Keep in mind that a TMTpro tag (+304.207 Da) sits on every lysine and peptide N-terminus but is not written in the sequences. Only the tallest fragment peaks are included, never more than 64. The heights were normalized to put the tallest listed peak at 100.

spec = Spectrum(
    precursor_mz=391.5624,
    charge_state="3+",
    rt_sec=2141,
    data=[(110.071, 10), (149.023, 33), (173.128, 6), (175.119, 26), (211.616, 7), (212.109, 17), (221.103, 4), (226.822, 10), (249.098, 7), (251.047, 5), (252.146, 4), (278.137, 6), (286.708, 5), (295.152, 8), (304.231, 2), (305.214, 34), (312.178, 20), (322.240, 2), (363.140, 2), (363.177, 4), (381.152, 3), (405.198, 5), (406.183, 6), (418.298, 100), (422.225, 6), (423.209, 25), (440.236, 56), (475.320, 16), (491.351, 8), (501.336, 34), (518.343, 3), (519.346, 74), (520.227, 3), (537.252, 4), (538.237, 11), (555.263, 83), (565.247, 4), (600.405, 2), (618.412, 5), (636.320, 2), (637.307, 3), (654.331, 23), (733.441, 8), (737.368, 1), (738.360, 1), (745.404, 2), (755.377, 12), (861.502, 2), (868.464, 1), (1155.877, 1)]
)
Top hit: LTVDQHR
Match probability: 0.99
Alternatives: none close
Formula: C44[13C]7H86N14[15N]2O15; Monoisotopic mass: 1171.6634 Da; Precursor mass error: +1.7 ppm; Intensity explained: 82%; Neutral mass: 1171.665 Da
Peak assignments:
immonium H	110.071
y1+	175.119
y3-NH3++	212.109
y4++	278.137
y2-NH3+	295.152
intact tag	305.214
y2+	312.178
int. DQH	381.152
b1+	418.298
y3-H2O+	422.225
y3-NH3+	423.209
y3+	440.236
a2+	491.351
b2-H2O+	501.336
b2+	519.346
y4-H2O+	537.252
y4-NH3+	538.237
y4+	555.263
b3-H2O+	600.405
b3+	618.412
y5-H2O+	636.320
y5-NH3+	637.307
y5+	654.331
b4+	733.441
y6-H2O+	737.368
y6+	755.377
b5+	861.502

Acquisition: Digestion protease: trypsin. The peptides were measured on Orbitrap Fusion Lumos.